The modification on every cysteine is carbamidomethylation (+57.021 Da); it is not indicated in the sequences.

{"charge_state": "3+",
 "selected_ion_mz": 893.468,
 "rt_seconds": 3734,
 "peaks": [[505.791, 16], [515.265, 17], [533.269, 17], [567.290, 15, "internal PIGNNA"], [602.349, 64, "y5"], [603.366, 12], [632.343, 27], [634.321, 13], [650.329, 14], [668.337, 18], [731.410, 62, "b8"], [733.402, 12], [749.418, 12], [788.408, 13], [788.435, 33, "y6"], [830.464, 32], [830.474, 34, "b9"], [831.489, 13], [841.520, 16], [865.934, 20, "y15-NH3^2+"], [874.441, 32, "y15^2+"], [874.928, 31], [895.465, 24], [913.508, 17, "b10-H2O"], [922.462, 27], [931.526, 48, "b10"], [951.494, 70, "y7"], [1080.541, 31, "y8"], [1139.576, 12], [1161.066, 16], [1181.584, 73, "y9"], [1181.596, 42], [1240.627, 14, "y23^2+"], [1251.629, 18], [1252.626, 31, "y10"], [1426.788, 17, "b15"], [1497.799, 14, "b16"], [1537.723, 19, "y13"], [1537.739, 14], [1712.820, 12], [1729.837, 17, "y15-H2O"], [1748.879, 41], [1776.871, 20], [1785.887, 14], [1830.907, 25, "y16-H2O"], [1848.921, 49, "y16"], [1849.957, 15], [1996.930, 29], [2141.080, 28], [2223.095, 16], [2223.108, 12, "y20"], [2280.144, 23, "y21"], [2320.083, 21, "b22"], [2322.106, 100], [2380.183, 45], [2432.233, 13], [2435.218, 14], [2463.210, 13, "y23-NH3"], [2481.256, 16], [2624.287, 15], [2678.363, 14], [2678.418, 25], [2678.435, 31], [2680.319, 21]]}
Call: VVVTGFGAVTPIGNNATEYWENLVK - 99%
Modifications: none
Formula: C123H188N30O37
Cleavages seen: 14 of 24
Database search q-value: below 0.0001
Protein match: 3-oxoacyl-[acyl-carrier-protein] synthase 2 (fabF, A0A3M7L5S0)
Protein positions: 6-30
Protein's organism: Chryseobacterium nematophagum
Neutral mass: 2677.382 Da
Stretches of unproven order: V3-T4, F6-A8, P11-I12, G13-N15, E21-N22, L23-K25

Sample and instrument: Organism: Chryseobacterium nematophagum. Sample details: material: culture supernatant (secreted proteins); time: overnight culture; extract: TCA precipitation. The peptides result from digestion with trypsin. Data were collected on timsTOF HT.